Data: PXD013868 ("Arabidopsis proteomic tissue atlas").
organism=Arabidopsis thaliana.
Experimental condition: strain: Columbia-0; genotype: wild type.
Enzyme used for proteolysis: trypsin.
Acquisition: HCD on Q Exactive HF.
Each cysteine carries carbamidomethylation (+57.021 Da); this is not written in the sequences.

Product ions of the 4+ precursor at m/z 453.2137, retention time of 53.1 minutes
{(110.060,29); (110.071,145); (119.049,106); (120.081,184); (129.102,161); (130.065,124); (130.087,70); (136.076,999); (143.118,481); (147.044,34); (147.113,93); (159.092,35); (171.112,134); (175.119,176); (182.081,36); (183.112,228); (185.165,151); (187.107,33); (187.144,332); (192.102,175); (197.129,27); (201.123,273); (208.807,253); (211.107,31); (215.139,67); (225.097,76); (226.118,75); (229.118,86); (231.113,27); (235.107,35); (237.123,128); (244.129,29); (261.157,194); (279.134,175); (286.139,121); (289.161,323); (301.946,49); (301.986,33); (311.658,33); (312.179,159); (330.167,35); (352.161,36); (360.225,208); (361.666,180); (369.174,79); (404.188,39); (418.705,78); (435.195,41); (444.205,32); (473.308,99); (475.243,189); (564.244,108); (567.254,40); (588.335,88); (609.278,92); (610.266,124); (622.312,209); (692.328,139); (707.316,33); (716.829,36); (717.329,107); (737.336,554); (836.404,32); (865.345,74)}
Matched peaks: y1 +R = 175.12; y2 +N = 289.16; y3 +D = 404.19; y4 +Y = 567.25; y11++ = 716.83; b10++ = 622.31; a2 = 237.12; int TLD = 330.17; H immonium = 110.07; Y immonium = 136.08
Peptide: YTLDLNKEEHYDNR
Conf.: 0.90
Calculated mass: 1808.8329 Da
Mass error: -4.0 ppm
Bond coverage: 5 of 13
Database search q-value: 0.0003
Measured neutral mass: 1808.826 Da
Order not fixed by the main ion series: Y1-L3, D4-H10